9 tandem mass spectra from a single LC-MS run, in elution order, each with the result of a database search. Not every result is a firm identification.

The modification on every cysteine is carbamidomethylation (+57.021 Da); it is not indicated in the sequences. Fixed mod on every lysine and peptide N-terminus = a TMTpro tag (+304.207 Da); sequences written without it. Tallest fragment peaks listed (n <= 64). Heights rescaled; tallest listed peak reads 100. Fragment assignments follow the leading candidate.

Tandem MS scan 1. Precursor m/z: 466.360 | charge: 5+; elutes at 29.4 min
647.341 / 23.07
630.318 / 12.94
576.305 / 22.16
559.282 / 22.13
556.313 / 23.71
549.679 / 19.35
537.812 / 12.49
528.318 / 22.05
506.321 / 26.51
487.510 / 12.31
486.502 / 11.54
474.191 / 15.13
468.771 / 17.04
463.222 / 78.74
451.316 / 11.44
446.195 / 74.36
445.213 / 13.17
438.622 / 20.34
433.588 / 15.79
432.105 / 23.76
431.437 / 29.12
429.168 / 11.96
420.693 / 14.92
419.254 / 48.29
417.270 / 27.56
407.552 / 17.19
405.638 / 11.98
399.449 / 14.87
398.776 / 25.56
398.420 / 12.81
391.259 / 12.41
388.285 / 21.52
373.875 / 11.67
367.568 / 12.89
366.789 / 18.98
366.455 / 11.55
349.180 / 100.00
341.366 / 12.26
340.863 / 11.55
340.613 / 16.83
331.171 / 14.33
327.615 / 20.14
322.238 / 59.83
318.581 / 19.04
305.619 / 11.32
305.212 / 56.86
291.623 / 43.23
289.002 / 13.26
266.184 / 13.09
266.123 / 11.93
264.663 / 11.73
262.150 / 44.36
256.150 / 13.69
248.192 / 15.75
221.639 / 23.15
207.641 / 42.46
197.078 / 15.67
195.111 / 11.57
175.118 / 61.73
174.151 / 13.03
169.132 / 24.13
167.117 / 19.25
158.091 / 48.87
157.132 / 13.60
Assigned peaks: none
Proposed sequence: not identified
Measured neutral mass: 2326.764 Da

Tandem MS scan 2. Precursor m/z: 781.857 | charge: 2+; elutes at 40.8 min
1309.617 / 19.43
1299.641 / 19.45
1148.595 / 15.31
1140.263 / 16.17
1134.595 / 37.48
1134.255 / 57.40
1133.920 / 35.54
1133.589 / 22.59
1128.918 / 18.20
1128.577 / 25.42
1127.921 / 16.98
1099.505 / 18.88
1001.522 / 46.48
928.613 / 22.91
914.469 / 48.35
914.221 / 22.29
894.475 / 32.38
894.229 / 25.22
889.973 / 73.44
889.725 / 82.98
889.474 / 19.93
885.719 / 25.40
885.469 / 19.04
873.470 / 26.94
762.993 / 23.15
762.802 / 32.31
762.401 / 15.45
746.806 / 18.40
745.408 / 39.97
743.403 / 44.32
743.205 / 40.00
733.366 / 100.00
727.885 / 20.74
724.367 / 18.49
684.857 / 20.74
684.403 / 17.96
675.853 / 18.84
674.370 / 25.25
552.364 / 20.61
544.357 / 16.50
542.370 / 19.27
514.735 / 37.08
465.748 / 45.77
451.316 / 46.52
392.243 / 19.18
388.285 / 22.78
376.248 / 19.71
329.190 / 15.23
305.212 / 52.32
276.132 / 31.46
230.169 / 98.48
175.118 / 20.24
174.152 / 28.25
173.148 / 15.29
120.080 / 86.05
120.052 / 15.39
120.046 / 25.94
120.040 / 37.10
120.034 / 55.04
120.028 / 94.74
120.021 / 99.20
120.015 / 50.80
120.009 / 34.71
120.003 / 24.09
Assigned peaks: none
Proposed sequence: unassigned
Measured neutral mass: 1561.699 Da

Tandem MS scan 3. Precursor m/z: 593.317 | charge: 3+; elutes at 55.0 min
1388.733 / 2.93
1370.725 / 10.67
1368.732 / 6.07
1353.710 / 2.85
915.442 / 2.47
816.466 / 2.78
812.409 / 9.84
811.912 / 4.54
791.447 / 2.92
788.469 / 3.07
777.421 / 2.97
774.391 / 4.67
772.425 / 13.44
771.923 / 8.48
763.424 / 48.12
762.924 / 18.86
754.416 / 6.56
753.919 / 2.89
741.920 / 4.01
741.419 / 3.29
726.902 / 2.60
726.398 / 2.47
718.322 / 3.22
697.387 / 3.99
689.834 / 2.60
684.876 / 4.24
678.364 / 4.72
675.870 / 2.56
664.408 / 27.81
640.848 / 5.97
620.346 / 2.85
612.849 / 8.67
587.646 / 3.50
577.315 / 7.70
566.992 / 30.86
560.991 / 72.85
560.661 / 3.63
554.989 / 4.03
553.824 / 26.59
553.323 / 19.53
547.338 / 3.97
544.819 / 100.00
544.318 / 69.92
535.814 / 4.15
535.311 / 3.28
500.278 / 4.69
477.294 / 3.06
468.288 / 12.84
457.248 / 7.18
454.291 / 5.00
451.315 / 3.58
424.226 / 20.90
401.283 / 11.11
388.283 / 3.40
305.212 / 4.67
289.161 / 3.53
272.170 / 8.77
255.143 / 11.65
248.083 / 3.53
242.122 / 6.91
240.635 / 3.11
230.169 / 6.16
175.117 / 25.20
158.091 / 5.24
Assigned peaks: none
Proposed sequence: unassigned
Measured neutral mass: 1776.929 Da

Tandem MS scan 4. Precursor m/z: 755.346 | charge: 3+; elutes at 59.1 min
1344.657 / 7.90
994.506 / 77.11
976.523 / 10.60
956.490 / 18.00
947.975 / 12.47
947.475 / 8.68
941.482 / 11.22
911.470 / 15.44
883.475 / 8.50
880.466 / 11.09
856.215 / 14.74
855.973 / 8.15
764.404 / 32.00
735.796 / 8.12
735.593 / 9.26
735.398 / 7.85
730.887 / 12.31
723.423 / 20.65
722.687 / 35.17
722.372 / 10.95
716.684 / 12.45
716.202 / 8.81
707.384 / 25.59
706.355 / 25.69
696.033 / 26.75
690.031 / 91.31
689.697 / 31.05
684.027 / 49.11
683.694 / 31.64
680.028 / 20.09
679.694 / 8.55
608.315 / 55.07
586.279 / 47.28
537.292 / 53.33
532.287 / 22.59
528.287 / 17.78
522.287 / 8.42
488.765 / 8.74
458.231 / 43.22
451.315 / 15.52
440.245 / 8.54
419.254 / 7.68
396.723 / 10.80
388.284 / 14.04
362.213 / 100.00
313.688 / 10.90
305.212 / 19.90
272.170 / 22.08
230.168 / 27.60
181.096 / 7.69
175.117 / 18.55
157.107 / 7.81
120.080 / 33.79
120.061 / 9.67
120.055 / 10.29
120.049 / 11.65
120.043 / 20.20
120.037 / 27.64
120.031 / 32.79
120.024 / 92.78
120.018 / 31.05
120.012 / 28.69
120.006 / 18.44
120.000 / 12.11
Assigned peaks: none
Proposed sequence: none found
Measured neutral mass: 2263.016 Da

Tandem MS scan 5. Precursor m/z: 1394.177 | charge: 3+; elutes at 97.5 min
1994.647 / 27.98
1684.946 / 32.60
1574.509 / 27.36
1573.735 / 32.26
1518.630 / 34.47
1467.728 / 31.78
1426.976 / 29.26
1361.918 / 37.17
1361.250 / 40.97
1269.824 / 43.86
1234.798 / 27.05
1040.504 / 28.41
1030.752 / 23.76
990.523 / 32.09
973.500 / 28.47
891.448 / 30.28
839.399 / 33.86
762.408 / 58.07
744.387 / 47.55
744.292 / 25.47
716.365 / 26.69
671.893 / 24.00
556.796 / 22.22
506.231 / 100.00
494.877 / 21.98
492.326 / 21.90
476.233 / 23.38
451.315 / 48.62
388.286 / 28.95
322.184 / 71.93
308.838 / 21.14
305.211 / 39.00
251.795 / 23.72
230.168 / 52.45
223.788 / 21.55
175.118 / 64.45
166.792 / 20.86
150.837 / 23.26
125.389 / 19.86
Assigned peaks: none
Proposed sequence: no reliable match
Measured neutral mass: 4179.509 Da

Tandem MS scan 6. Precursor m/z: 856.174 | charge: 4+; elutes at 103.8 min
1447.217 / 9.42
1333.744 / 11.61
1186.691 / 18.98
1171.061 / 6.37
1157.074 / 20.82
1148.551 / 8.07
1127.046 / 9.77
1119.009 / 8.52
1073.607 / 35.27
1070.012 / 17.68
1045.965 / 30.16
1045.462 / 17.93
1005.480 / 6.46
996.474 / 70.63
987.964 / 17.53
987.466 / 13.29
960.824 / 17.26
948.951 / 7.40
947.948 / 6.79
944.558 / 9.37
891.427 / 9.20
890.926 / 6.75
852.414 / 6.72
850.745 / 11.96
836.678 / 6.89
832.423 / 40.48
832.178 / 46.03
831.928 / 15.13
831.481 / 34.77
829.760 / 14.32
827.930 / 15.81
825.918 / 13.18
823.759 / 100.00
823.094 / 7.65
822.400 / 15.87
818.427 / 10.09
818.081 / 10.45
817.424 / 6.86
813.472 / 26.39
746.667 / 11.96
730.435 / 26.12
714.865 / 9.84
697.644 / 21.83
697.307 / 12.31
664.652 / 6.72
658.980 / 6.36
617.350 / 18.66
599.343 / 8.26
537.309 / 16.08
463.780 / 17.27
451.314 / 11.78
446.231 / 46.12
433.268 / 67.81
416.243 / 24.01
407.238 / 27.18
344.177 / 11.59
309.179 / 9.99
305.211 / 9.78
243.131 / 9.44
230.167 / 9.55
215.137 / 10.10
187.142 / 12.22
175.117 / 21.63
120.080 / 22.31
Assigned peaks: none
Proposed sequence: unknown
Measured neutral mass: 3420.667 Da

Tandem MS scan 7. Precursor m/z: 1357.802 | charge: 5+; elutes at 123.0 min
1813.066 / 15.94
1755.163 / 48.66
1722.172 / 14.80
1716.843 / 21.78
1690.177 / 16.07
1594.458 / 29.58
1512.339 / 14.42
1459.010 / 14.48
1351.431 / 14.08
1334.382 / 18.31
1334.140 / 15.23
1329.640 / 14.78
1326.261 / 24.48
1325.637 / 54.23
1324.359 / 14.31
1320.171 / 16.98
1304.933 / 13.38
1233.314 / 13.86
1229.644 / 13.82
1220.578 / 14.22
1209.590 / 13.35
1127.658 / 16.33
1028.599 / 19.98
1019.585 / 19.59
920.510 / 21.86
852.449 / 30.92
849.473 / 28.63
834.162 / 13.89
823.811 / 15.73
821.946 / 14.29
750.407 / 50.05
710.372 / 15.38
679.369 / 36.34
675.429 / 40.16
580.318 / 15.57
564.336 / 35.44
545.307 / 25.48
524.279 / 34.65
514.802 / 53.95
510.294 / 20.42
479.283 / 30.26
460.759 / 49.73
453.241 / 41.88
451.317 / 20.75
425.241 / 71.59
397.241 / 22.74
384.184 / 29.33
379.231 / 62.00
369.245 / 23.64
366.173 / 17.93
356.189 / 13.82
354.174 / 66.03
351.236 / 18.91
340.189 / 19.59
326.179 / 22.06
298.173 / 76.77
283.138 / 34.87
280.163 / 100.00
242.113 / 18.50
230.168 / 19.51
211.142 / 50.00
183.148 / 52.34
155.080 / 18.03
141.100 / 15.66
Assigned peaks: none
Proposed sequence: no reliable match
Measured neutral mass: 6783.974 Da

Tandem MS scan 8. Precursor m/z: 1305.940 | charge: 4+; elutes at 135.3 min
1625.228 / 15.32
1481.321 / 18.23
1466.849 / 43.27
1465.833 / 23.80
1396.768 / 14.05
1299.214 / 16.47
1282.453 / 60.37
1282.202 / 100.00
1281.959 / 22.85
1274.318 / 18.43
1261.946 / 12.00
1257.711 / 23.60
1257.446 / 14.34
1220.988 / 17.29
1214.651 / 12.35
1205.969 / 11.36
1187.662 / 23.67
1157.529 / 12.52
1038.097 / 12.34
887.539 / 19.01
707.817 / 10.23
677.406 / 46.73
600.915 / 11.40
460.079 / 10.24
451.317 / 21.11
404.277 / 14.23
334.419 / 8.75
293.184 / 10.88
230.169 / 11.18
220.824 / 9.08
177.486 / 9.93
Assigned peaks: none
Proposed sequence: no peptide assigned
Measured neutral mass: 5219.731 Da

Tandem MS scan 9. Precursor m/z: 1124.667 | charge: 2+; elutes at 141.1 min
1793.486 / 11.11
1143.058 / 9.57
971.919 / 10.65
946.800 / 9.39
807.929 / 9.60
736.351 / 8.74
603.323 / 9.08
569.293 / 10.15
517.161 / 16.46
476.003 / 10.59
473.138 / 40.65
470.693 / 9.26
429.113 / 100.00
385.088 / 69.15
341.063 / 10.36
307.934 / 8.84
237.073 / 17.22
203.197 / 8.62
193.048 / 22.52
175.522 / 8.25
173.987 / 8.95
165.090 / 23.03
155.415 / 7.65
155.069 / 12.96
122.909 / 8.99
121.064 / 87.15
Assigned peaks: y5 = 603.323
Proposed sequence: KKPVLS(+79.97)ARNSR
Conf.: 40%
Other candidates: KKPVLSARNS(+79.97)R - 20%
The site of the modification is ambiguous.
Measured neutral mass: 2247.319 Da

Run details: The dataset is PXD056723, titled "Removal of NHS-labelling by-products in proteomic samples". Species listed for the study: Homo sapiens and Bos taurus. The protein sample was treated with trypsin for digestion. MS/MS on Orbitrap Ascend, fragmentation by HCD.